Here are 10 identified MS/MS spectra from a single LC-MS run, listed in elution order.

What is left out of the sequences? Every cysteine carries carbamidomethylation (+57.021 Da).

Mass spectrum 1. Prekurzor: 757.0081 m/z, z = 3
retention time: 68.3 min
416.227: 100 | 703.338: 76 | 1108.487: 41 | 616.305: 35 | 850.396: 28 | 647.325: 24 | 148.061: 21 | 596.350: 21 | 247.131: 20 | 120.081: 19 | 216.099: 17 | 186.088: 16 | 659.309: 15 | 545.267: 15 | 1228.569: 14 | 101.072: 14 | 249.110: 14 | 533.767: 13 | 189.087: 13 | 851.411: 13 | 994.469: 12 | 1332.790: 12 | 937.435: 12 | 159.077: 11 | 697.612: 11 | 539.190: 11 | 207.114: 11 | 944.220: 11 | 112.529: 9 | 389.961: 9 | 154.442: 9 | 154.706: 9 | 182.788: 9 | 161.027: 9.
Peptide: TGGSSSSINGQGQGGGSFSAEPGSR (confidence 0.90)
Peak assignments: 101.072 -> immonium Q; 120.081 -> immonium F; 159.077 -> b2; 186.088 -> GQ internal; 216.099 -> b3; 416.227 -> y4; 545.267 -> y5; 616.305 -> y6; 659.309 -> b8-H2O; 703.338 -> y7; 850.396 -> y8; 937.435 -> y9; 994.469 -> y10; 1108.487 -> y12

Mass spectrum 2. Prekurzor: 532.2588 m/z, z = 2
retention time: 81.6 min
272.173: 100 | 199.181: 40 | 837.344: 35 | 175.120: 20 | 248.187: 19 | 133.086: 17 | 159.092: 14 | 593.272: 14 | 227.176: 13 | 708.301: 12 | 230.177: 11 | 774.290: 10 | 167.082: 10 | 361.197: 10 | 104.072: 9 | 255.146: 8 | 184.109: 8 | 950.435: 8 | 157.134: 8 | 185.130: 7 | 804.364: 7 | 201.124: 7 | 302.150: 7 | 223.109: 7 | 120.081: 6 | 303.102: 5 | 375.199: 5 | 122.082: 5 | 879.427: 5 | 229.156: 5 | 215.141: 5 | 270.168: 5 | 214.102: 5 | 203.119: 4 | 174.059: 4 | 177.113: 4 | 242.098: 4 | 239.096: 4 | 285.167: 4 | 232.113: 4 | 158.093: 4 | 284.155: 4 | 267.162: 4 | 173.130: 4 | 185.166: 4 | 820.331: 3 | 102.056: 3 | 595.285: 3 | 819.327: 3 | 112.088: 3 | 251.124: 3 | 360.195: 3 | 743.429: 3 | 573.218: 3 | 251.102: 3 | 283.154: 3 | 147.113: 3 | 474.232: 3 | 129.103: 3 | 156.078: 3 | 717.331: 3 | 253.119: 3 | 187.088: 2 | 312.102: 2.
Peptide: LLEDSMAER (confidence 0.99)
Peak assignments: 102.056 -> immonium E; 112.088 -> immonium R-NH3; 158.093 -> y1-NH3; 175.120 -> y1; 199.181 -> a2; 227.176 -> b2; 375.199 -> y3; 593.272 -> y5; 708.301 -> y6; 819.327 -> y7-H2O; 820.331 -> y7-H2O isotope; 837.344 -> y7; 950.435 -> y8

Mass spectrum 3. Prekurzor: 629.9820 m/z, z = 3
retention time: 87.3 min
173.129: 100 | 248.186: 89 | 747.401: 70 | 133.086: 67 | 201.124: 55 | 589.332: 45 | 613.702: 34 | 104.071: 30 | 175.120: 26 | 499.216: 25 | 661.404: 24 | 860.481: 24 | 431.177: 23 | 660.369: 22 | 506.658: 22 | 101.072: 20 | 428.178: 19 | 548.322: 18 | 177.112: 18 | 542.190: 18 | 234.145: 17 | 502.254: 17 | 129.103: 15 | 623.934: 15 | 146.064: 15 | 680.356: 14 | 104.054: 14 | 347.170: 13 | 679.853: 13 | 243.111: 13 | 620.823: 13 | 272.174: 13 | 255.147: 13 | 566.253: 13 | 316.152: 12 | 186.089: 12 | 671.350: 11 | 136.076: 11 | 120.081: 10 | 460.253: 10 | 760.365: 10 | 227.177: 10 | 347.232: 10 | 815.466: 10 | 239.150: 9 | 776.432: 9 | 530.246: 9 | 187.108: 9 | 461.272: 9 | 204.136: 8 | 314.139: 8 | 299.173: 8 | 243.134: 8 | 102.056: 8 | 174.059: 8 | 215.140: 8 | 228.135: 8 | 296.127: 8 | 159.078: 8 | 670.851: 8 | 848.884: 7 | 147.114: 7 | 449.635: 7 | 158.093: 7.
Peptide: SLDDVPSENALSAGANISK (confidence 0.99)
Peak assignments: 102.056 -> immonium E; 129.103 -> y1-H2O; 147.114 -> y1; 173.129 -> a2; 201.124 -> b2; 234.145 -> y2; 243.111 -> GAN internal; 299.173 -> NAL internal; 316.152 -> b3; 347.232 -> y3; 428.178 -> PSEN internal; 431.177 -> b4; 461.272 -> y4; 499.216 -> PSENA internal; 502.254 -> a5; 530.246 -> b5; 589.332 -> y6; 660.369 -> y7; 670.851 -> y14-H2O^2; 671.350 -> y14-H2O^2 isotope; 679.853 -> y14^2; 680.356 -> y14^2 isotope; 747.401 -> y8; 860.481 -> y9

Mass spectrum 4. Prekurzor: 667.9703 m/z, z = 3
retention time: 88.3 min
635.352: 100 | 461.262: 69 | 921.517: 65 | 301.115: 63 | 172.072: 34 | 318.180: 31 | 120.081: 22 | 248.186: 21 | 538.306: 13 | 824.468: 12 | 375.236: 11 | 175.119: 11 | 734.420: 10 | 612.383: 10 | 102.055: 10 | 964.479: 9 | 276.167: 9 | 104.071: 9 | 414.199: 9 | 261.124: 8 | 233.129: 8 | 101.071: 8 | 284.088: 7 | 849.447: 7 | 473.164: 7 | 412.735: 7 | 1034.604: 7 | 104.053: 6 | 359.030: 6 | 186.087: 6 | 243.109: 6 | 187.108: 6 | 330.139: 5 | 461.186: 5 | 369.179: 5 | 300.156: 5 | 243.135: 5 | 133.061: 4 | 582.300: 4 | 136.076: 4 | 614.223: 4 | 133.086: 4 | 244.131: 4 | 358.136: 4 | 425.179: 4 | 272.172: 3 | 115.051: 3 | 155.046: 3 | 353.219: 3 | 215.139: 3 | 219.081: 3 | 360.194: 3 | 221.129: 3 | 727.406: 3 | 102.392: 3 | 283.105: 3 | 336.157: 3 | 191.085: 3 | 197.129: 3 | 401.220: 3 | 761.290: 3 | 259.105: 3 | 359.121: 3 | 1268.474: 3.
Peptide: MSGNASTFGGQDDVPYVTR (confidence 0.99)
Peak assignments: 101.071 -> immonium Q; 104.053 -> immonium M; 120.081 -> immonium F; 136.076 -> immonium Y; 175.119 -> y1; 191.085 -> a2; 219.081 -> b2; 243.109 -> GNA internal; 259.105 -> SGN internal; 276.167 -> y2; 318.180 -> y5^2; 330.139 -> SGNA internal; 336.157 -> STF internal; 358.136 -> GGQD internal; 359.121 -> QDD internal; 360.194 -> VPY internal; 375.236 -> y3; 461.186 -> b5; 538.306 -> y4; 635.352 -> y5; 734.420 -> y6; 849.447 -> y7; 964.479 -> y8; 1268.474 -> b13
Another precursor seems to contribute: NGELPPDAGVIPR, 2+, precursor 667.86. Ions: 172.072 -> b2; 272.172 -> y2; 301.115 -> b3; 414.199 -> b4; 612.383 -> y6; 727.406 -> y7; 824.468 -> y8; 921.517 -> y9; 1034.604 -> y10

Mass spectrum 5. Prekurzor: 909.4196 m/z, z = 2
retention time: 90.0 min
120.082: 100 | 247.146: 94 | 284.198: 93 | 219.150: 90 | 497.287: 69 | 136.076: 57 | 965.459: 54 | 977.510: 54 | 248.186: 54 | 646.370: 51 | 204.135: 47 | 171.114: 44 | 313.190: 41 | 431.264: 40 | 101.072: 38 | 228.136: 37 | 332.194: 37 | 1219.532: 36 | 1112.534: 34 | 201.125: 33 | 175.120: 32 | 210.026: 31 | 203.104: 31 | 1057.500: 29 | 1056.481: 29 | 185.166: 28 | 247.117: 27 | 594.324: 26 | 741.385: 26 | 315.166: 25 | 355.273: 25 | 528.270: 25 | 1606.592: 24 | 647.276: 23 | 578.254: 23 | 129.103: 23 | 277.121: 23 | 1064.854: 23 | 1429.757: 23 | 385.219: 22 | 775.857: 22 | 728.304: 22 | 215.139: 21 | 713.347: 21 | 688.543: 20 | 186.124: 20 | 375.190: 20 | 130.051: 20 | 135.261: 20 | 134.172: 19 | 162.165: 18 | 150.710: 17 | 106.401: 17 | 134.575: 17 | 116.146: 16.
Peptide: VFESDQFDANAYVQGK (confidence 0.99)
Peak assignments: 101.072 -> immonium Q; 120.082 -> immonium F; 129.103 -> y1-H2O; 136.076 -> immonium Y; 186.124 -> y2-H2O; 204.135 -> y2; 219.150 -> a2; 247.146 -> b2; 315.166 -> y3-NH3; 332.194 -> y3; 431.264 -> y4; 578.254 -> b5; 594.324 -> y5; 965.459 -> y9; 1112.534 -> y10

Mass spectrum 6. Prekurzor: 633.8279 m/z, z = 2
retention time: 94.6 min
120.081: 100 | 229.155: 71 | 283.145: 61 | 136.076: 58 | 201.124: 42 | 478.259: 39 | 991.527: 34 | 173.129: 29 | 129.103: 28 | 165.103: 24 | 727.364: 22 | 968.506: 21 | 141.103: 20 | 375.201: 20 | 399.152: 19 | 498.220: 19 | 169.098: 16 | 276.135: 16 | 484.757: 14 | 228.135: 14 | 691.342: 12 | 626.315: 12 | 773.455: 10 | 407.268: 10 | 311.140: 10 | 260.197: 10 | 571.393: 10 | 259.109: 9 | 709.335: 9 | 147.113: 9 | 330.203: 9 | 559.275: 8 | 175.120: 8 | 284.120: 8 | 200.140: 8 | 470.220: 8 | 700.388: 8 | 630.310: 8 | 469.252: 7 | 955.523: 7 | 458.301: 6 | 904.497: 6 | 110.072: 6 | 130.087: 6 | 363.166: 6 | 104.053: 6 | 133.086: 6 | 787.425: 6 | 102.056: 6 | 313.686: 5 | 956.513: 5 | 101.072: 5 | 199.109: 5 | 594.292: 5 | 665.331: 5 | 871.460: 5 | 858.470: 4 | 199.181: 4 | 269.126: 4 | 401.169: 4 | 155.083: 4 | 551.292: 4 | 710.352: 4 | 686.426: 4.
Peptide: FQSMSDAIIVR (confidence 0.99)
Peak assignments: 101.072 -> immonium Q; 104.053 -> immonium M; 120.081 -> immonium F; 175.120 -> y1; 259.109 -> b2-NH3; 276.135 -> b2; 363.166 -> b3; 551.292 -> y10-H2O^2; 571.393 -> y5; 686.426 -> y6; 773.455 -> y7; 904.497 -> y8; 991.527 -> y9

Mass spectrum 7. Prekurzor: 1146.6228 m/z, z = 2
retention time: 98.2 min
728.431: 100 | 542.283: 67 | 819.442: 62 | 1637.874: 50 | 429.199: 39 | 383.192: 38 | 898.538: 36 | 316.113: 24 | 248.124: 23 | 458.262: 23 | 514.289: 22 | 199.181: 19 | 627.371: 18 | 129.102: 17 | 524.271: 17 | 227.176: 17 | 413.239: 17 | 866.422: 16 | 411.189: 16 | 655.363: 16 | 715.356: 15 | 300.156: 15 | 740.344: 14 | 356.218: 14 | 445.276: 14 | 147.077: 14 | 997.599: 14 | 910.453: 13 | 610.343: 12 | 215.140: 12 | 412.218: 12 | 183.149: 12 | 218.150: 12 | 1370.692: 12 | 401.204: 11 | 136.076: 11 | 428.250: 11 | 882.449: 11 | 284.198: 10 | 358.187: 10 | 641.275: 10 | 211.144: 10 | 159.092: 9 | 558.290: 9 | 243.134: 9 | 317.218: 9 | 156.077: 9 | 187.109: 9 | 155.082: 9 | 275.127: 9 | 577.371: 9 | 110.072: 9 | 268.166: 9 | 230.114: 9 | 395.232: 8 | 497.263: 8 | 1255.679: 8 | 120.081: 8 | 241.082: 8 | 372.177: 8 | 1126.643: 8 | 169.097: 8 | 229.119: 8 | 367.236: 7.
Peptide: IIEEGLPGLDEEVGLPSVQVAK (confidence 0.98)
Peak assignments: 129.102 -> y1-H2O; 155.082 -> PG internal; 169.097 -> SV-H2O internal; 183.149 -> LP-CO internal; 187.109 -> SV internal; 199.181 -> a2; 211.144 -> LP internal; 215.140 -> IE-CO internal; 218.150 -> y2; 227.176 -> b2; 229.119 -> LD internal; 243.134 -> IE internal; 268.166 -> GLP internal; 300.156 -> EGL internal; 316.113 -> EEG internal; 317.218 -> y3; 356.218 -> b3; 367.236 -> VGLP internal; 372.177 -> IEE internal; 383.192 -> PGLD internal; 412.218 -> PSVQ internal; 428.250 -> y4-NH3; 429.199 -> IEEG internal; 445.276 -> y4; 514.289 -> a5; 524.271 -> b5-H2O; 542.283 -> b5; 627.371 -> a6; 641.275 -> PGLDEE internal; 655.363 -> b6; 728.431 -> y7; 819.442 -> y16^2; 898.538 -> y9; 997.599 -> y10; 1126.643 -> y11; 1255.679 -> y12; 1637.874 -> y16

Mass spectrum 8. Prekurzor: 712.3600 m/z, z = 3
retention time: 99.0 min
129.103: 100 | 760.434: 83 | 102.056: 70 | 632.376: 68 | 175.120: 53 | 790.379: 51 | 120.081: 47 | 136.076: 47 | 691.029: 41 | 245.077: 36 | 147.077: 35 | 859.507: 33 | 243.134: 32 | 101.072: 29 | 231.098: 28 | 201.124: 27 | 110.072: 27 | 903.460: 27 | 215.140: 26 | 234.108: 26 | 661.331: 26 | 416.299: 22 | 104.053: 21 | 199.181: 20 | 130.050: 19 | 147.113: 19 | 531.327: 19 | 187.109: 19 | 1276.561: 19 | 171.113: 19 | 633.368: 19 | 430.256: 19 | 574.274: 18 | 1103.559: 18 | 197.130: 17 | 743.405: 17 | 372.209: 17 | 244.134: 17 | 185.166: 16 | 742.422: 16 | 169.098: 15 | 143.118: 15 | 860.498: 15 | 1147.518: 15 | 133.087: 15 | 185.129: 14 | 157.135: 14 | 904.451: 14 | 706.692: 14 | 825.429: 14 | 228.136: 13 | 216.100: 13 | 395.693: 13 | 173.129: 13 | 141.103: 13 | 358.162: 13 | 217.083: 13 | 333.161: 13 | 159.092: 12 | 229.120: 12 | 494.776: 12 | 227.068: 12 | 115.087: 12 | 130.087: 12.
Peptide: KGM[Oxidation]SQLELEDEVQTDLKR (confidence 0.99)
Peak assignments: 101.072 -> immonium Q; 102.056 -> immonium E; 104.053 -> immonium M; 169.098 -> b2-NH3; 175.120 -> y1; 333.161 -> b3; 358.162 -> LED internal; 372.209 -> y6-NH3^2; 395.693 -> b7^2; 416.299 -> y3; 430.256 -> y7^2; 494.776 -> y8^2; 531.327 -> y4; 574.274 -> b10^2; 632.376 -> y5; 661.331 -> b6; 691.029 -> p-CH4SO^3; 706.692 -> p-NH3^3; 742.422 -> y6-H2O; 743.405 -> y6-NH3; 760.434 -> y6; 790.379 -> b7; 859.507 -> y7; 903.460 -> b8; 1103.559 -> y9; 1147.518 -> b10; 1276.561 -> b11

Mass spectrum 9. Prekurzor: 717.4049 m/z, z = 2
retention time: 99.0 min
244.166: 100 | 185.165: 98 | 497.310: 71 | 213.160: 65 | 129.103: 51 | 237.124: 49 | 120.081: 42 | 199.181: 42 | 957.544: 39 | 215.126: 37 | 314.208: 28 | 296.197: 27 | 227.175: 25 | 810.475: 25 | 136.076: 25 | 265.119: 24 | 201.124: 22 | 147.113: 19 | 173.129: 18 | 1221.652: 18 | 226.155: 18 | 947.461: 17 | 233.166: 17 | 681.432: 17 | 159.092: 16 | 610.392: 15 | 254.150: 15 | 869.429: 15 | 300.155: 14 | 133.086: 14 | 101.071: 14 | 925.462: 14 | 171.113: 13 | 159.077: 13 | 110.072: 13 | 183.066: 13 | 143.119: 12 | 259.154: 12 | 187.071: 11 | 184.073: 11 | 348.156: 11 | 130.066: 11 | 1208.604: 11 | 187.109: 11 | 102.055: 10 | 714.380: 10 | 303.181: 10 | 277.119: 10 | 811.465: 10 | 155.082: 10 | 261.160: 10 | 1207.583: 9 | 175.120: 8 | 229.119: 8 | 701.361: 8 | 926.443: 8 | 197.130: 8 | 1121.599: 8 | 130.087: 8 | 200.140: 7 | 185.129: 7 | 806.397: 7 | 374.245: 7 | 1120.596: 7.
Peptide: LVTYFEALPGVPK (confidence 0.99)
Peak assignments: 102.055 -> immonium E; 120.081 -> immonium F; 129.103 -> y1-H2O; 130.087 -> y1-NH3; 136.076 -> immonium Y; 147.113 -> y1; 155.082 -> PG internal; 173.129 -> VT-CO internal; 185.129 -> AL internal; 185.165 -> a2; 197.130 -> VP internal; 201.124 -> VT internal; 213.160 -> b2; 226.155 -> y2-H2O; 237.124 -> TY-CO internal; 244.166 -> y2; 254.150 -> PGV internal; 265.119 -> TY internal; 277.119 -> FE internal; 296.197 -> b3-H2O; 314.208 -> b3; 348.156 -> FEA internal; 497.310 -> y5; 610.392 -> y6; 681.432 -> y7; 810.475 -> y8; 957.544 -> y9; 1120.596 -> y10; 1121.599 -> y10 isotope; 1221.652 -> y11

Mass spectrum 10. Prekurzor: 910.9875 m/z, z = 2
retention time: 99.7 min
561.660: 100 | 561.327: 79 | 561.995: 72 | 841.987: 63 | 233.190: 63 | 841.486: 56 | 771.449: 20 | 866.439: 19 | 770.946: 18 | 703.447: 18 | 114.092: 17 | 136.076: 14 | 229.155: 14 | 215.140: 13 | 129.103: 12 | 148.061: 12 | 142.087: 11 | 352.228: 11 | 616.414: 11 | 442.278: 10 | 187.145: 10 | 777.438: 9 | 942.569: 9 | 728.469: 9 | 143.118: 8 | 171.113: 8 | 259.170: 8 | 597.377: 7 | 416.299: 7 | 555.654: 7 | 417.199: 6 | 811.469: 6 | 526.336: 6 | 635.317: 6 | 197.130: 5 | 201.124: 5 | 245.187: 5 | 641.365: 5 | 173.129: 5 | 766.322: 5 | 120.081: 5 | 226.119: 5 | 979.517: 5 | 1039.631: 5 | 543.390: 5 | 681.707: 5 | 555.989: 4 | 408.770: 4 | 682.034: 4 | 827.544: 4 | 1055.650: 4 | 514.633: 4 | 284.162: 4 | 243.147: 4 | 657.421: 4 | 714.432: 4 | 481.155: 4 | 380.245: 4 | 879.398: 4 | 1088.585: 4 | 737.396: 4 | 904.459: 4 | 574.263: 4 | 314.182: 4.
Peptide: LTSDYDALDVANKIGII (confidence 0.90)
Peak assignments: 114.092 -> y1-H2O; 136.076 -> immonium Y; 187.145 -> a2; 197.130 -> b2-H2O; 215.140 -> b2; 245.187 -> y2; 284.162 -> b3-H2O; 417.199 -> b4; 543.390 -> y5; 657.421 -> y6; 728.469 -> y7; 766.322 -> b7; 827.544 -> y8; 879.398 -> b8; 942.569 -> y9; 1055.650 -> y10

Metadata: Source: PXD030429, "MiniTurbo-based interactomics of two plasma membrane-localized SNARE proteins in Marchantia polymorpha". Sample species: Marchantia polymorpha. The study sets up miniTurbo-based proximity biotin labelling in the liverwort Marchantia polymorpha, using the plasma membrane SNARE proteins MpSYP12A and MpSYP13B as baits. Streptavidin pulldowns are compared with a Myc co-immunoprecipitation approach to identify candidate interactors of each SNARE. Enzyme used for proteolysis: trypsin. Spectra were recorded on Q Exactive using HCD fragmentation.